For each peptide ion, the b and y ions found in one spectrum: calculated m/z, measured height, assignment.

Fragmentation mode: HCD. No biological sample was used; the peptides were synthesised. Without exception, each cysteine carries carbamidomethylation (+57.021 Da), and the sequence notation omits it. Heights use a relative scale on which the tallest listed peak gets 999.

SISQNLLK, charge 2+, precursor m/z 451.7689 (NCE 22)
147.1128 32 y1
201.1234 240 b2
260.1969 16 y2
288.1554 13 b3
351.7109 44 y6 2+
373.2809 6 y3
408.2529 22 y7 2+
487.3239 21 y4
530.2569 2 b5
615.3824 31 y5
643.3409 6 b6
702.4145 999 y6
756.4250 3 b7
815.4985 6 y7

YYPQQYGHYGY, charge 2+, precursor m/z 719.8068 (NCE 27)
182.0812 12 y1
239.1026 16 y2
327.1339 87 b2
380.1585 1 y6 2+
402.1660 37 y3
508.2170 14 y8 2+
519.2274 5 b8 2+
539.2249 31 y4
552.2453 3 b4
556.7434 999 y9 2+
596.2463 50 y5
629.2698 4 b10 2+
638.2751 54 y10 2+
680.3038 6 b5
759.3097 66 y6
843.3672 5 b6
887.3682 61 y7
1015.4268 25 y8
1037.4475 6 b8
1112.4796 382 y9
1257.5323 2 b10
1275.5430 6 y10

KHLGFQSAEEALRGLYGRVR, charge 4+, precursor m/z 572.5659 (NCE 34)
175.1190 314 y1
266.1612 262 b2
274.1874 27 y2
379.2452 148 b3
387.5719 87 y10 3+
410.7430 49 y7 2+
430.5861 162 y11 3+
436.2667 24 b4
473.6003 48 y12 3+
488.7936 38 y8 2+
497.2793 82 y13 3+
526.2900 62 y14 3+
545.3356 37 y9 2+
568.9762 162 y15 3+
580.8542 137 y10 2+
583.3351 38 b5
617.9990 188 y16 3+
637.0062 999 y17 3+
645.3755 149 y11 2+
674.7008 729 y18 3+
709.8968 312 y12 2+
711.3937 100 b6
720.3871 313 y19 3+
745.4153 378 y13 2+
788.9313 768 y14 2+
852.9606 298 y15 2+
926.4948 66 y16 2+
955.0056 288 y17 2+
1011.5476 53 y18 2+

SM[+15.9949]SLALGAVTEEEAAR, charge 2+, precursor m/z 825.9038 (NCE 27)
175.1190 35 y1
235.0747 162 b2
246.1561 22 y2
317.1932 35 y3
322.1067 154 b3
435.1908 62 b4
446.2358 32 y4
506.2279 132 b5
573.2935 23 y11 2+
575.2784 53 y5
608.8120 3 y12 2+
619.3120 62 b6
665.3541 5 y13 2+
676.3334 27 b7
704.3210 58 y6
747.3705 45 b8
805.3687 262 y7
846.4390 25 b9
904.4371 237 y8
975.4742 187 y9
1032.4956 999 y10
1145.5797 489 y11
1216.6168 422 y12
1329.7009 67 y13
1416.7329 156 y14

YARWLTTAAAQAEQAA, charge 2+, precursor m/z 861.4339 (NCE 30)
161.0921 205 y2
289.1506 387 y3
391.2088 220 b3
418.1932 164 y4
482.2560 259 b8 2+
517.7745 473 b9 2+
553.2931 332 b10 2+
617.3224 484 b11 2+
652.8409 418 b12 2+
690.3722 469 b5
717.3622 148 b13 2+
791.4199 254 b6
816.9101 463 b15 2+
892.4676 219 b7
963.5047 559 b8
1034.5417 922 b9
1105.5789 918 b10
1233.6375 999 b11
1304.6746 455 b12
1433.7172 691 b13

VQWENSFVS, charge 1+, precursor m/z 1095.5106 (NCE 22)
228.1343 87 b2
352.1867 5 y3
414.2136 84 b3
543.2562 175 b4
553.2617 61 y5
657.2991 187 b5
682.3043 92 y6
744.3311 328 b6
868.3835 345 y7
891.3995 645 b7
990.4680 999 b8
996.4421 20 y8

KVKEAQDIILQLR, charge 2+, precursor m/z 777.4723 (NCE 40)
175.1190 717 y1
228.1707 289 b2
288.2030 198 y2
356.2656 77 b3
400.2191 87 b7 2+
416.2616 207 y3
485.3082 35 b4
513.3031 33 b9 2+
529.3456 375 y4
556.3453 52 b5
642.4297 454 y5
663.8906 189 y11 2+
755.5138 999 y6
799.4308 86 b7
870.5407 520 y7
912.5149 72 b8
998.5993 465 y8
1025.5990 30 b9
1069.6365 987 y9
1198.6790 723 y10
1326.7739 253 y11
1425.8424 53 y12

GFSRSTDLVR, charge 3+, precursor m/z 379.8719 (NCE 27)
137.5973 1 y2 2+
175.1190 65 y1
194.1394 5 y3 2+
205.0972 31 b2
224.6188 2 b4 2+
274.1874 62 y2
292.1292 2 b3
387.2714 116 y3
423.7432 27 y7 2+
448.2303 6 b4
467.2592 999 y8 2+
502.2984 59 y4
535.2623 5 b5
540.7935 24 y9 2+
603.3461 9 y5
636.3100 4 b6
690.3781 31 y6
751.3369 23 b7
864.4210 1 b8